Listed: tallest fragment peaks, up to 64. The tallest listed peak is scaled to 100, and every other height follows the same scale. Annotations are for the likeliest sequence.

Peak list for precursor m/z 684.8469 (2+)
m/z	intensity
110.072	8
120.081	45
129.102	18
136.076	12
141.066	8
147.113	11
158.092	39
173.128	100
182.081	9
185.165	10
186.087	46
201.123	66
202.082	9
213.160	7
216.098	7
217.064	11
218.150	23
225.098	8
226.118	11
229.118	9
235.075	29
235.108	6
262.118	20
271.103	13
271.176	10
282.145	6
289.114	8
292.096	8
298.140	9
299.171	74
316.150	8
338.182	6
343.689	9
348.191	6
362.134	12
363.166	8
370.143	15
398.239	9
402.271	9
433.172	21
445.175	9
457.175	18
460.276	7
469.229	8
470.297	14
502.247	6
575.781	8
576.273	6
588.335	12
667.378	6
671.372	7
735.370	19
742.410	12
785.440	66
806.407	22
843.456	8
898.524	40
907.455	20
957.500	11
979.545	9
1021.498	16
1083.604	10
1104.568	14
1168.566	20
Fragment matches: 147.113: y1; 218.150: y2; 402.271: y4; 588.335: y6; 735.370: y7; 806.407: y8; 907.455: y9; 1021.498: y10; 1168.566: y11; 201.123: b2; 348.191: b3; 129.102: y1-H2O; 671.372: y7-CH4SO; 742.410: y8-CH4SO; 843.456: y9-CH4SO; 957.500: y10-CH4SO; 502.247: y10-H2O++; 1104.568: y11-CH4SO; 575.781: y11-H2O++; 576.273: y11-NH3++; 173.128: a2; 363.166: internal-FNT; 120.081: immonium F
Sequences that fit:
#1 TVFNTAM[+15.9949]ADALAK | 99%
Elemental formula: C59H97N15O20S
Theoretical neutral mass: 1367.6755 Da
Error: +2.7 ppm
Share of listed intensity explained: 42%
Precursor neutral mass: 1367.679 Da
Order not fixed by the main ion series: T1-V2, A8-D9, A10-L11

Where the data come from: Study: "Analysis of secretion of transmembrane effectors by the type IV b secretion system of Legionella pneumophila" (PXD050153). The material is from Legionella pneumophila. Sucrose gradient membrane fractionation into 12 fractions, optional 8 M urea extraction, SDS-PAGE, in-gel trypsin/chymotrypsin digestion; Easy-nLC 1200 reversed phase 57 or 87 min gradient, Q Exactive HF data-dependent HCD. Proteolytic enzyme: trypsin. Fragmentation type: HCD.